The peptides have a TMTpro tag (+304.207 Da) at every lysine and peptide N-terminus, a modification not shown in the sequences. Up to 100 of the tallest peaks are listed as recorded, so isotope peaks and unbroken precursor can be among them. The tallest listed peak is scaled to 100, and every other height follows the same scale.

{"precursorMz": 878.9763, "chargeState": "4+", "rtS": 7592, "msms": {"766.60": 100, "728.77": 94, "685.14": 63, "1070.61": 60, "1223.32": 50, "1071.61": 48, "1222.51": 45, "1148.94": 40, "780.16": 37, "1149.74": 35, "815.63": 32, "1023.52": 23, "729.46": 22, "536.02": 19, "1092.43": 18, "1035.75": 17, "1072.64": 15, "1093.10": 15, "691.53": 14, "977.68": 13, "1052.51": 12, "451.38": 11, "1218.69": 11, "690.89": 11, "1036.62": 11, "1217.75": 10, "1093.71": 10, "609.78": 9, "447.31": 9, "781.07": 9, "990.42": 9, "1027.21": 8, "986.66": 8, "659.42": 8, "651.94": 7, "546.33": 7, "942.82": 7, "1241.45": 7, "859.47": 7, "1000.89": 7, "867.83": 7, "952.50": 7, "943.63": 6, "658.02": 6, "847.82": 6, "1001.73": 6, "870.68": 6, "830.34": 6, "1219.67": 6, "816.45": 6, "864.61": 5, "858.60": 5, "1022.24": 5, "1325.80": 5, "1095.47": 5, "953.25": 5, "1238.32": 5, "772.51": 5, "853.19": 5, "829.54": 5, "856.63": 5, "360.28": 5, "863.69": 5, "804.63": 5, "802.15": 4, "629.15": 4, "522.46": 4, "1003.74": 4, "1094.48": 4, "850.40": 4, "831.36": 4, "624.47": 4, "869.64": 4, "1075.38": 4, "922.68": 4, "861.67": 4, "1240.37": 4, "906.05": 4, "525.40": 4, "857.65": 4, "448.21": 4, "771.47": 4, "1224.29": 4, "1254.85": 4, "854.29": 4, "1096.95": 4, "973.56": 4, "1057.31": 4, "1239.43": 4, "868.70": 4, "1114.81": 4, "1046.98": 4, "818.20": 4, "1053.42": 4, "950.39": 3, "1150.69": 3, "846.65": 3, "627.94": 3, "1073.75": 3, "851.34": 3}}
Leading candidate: TSESVLSVEHGQPVESVLLFPSGGLLVSAGGR [0.99]
Molecular formula: C149[13C]7H255N39[15N]2O50; Theoretical neutral mass: 3511.8847 Da; Precursor error: -2.4 ppm; Share of listed intensity explained: 34%; Bond coverage: 13 of 31; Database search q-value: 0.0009; From protein: U3 small nucleolar RNA-associated protein 15 homolog (UTP15, Q8TED0); Position in protein: 196-227; Measured neutral mass: 3511.876 Da
Explained peaks: 360.28 y4, 447.31 y5, 536.02 y12 2+, 546.33 y6, 659.42 y7, 772.51 y8, 780.16 b12 2+, 815.63 y17 2+, 829.54 y9, 973.56 y11, 990.42 b7-H2O, 1035.75 b17 2+, 1052.51 y12-H2O, 1053.42 y12-H2O isotope, 1070.61 y12, 1071.61 y12 isotope, 1092.43 b18 2+, 1148.94 b19 2+, 1217.75 y13, 1218.69 b9-H2O, 1219.67 b9-H2O isotope, 1222.51 b20 2+

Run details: Species of origin: Homo sapiens. HEK293T cells were subjected to Torin1 treatment or withdrawal of single amino acids, and newly synthesized proteins were labelled with azidohomoalanine, enriched on streptavidin and quantified by TMTpro 16plex. Sample conditions: strain: HEK293T; material: cultured cells; extract: AHA-labelled newly synthesized proteins, streptavidin enrichment. Protease used: trypsin. Mass spectrometer Orbitrap Fusion Lumos, fragmentation CID. Low-resolution MS/MS; allow 0.5 m/z on fragment masses.